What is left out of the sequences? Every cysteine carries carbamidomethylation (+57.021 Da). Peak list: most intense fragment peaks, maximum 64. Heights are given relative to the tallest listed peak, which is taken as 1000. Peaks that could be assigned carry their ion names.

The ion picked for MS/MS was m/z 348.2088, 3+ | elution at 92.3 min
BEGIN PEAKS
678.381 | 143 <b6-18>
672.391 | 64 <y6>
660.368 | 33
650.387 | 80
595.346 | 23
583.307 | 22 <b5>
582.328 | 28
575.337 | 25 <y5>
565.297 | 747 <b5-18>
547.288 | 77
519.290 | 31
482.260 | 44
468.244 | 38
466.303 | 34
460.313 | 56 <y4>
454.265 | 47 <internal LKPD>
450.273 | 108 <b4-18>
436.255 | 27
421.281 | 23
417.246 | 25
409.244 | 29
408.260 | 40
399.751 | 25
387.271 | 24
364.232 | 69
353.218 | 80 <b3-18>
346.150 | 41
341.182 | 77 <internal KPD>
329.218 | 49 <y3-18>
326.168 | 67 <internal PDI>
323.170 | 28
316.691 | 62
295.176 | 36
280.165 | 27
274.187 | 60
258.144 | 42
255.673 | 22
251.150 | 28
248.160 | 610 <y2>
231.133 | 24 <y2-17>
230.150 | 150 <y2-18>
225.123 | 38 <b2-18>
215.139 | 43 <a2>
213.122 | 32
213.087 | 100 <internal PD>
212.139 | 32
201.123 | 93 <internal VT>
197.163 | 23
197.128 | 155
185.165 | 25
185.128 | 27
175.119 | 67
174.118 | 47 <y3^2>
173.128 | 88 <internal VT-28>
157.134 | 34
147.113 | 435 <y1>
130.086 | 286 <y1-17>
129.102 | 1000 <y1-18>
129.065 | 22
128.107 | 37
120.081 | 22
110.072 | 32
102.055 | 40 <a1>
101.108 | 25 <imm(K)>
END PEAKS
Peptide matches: {"ELKPDIVTK": 0.99}
Modifications: none
Molecular formula: C47H83N11O15
Calculated mass: 1041.6070 Da
Intensity explained: 75%
Bond coverage: 6 of 8
Species: Homo sapiens
Measured neutral mass: 1041.605 Da

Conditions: The sample was prepared from Homo sapiens. Sample details: material: cell line; strain: PEO1. Protease: trypsin. Which fragmentation method? HCD.